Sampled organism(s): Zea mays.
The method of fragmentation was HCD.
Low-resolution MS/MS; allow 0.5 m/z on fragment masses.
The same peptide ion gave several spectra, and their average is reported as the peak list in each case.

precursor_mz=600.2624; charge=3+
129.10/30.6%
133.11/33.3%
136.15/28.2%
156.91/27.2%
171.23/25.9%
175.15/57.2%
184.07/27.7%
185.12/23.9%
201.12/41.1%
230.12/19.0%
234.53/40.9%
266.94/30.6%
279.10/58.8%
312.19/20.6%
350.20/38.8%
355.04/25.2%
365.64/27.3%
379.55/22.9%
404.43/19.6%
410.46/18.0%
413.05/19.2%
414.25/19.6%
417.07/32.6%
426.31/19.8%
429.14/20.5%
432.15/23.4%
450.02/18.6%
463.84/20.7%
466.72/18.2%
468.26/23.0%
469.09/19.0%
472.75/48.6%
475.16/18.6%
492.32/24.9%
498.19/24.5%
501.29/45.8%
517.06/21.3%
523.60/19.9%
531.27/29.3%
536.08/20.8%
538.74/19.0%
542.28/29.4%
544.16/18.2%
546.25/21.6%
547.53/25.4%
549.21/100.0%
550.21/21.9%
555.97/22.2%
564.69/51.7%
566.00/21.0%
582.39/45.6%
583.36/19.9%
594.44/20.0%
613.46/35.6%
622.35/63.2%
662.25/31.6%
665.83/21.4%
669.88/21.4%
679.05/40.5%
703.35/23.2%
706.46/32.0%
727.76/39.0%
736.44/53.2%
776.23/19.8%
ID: YDALGDGEDNSIGTESR
Confidence in the match: 99%
Modified residues: none; Monoisotopic mass: 1797.7653 Da; Cleavages seen: 7 of 16; Order not fixed by the main ion series: Y1-D2, L4-D9, N10-S11, T14-S16
Assigned peaks: 549.21: y(5); 279.10: b(2); 175.15: y(1); 350.20: b(3); 662.25: y(6); 531.27: y(5)-H2O; 136.15: imm Y; 492.32: y(4); 432.15: y(8)^2+; 550.21: y(5) isotope; 594.44: precursor-H2O^3+